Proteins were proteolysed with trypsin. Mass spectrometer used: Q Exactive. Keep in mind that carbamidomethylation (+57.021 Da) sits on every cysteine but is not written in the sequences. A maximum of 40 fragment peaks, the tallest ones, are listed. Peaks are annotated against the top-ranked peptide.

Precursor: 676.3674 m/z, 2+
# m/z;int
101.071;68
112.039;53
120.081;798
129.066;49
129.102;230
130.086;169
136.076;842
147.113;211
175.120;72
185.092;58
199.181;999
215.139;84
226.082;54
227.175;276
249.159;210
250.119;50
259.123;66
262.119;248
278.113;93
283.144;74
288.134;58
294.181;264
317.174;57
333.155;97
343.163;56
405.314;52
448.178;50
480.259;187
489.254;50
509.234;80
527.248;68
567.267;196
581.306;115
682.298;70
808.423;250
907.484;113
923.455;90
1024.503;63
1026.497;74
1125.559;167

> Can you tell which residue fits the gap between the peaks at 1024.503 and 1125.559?
Here the gap is 101.056, a match for threonine (T) with its residue mass of 101.048.

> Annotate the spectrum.
  147.113 y1 +K
  294.181 y2 +F
  480.259 y3 +W
  581.306 y4 +T
  808.423 y7 +GGL
  923.455 y8 +D
  1024.503 y9 +T
  1125.559 y10 +T
  227.175 b2 +IL
  129.102 y1-18
  130.086 y1-17
  199.181 a2
  215.139 internal LT
  288.134 internal TW
  120.081 immonium F

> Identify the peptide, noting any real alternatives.
ILTTDGGLTWFK
Confidence in the match: 0.99
Could also be: -

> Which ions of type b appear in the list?
b2.

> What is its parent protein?
Signal peptidase I (TPE_0976, S5ZLL5, Treponema pedis), residues 388 to 399.